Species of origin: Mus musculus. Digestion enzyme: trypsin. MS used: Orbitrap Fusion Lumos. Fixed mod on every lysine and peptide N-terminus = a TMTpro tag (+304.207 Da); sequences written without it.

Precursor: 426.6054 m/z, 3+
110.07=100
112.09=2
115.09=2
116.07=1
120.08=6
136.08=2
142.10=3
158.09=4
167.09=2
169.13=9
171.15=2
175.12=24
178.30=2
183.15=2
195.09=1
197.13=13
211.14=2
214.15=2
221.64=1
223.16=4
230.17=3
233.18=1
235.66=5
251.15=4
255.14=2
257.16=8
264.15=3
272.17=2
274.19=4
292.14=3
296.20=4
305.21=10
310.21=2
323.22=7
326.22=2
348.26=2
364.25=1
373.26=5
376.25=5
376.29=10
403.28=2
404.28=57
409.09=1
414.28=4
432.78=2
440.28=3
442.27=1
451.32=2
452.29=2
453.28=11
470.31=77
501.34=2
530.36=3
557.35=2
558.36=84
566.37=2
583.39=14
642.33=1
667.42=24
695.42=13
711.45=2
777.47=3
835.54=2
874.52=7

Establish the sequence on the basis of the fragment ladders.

The neutral mass calculated from the precursor m/z 426.6054 and charge 3+ is 1276.794 Da.

y series from the C-terminal end, starting value H2O + H+ (19.018):
y1 175.12: +156.10 = R
y2 274.19: +99.07 = V
y3 373.26: +99.07 = V
y4 470.31: +97.05 = P
y5 583.39: +113.08 = L/I
y7 777.47: +194.08 = a gap that may be G + H (this step gives no order)
y8 874.52: +97.05 = P
MH+ minus the last y ion: 403.28 = V with the terminal +304.21

b series read N-terminus first; origin at a proton (1.007):
b1 404.28: +403.27 = V with the terminal +304.21
b2 501.34: +97.06 = P
b3 558.36: +57.02 = G
b4 695.42: +137.06 = H

Assigned peptide VPGHLPVVR, theoretical mass 1276.794 Da. The mass differences alone cannot distinguish L from I.

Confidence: 0.99
Interpreted peaks:
110.07 immonium H
558.36 b3
470.31 y4
404.28 b1
667.42 a4
175.12 y1
583.39 y5
695.42 b4
197.13 int(PV)
453.28 b6²⁺
305.21 tag ion
376.29 a1
169.13 int(PV-CO)
257.16 y2-NH3
874.52 y8
235.66 y4²⁺
373.26 y3
296.20 int(PVV)
158.09 y1-NH3
223.16 int(HL-CO)
274.19 y2
251.15 int(HL)
530.36 a3
777.47 y7
292.14 int(PGH)
501.34 b2
211.14 int(LP)
112.09 immonium R-NH3
310.21 int(LPV)
452.29 y4-H2O
566.37 y5-NH3
183.15 int(LP-CO)
167.09 int(GH-CO)
195.09 int(GH)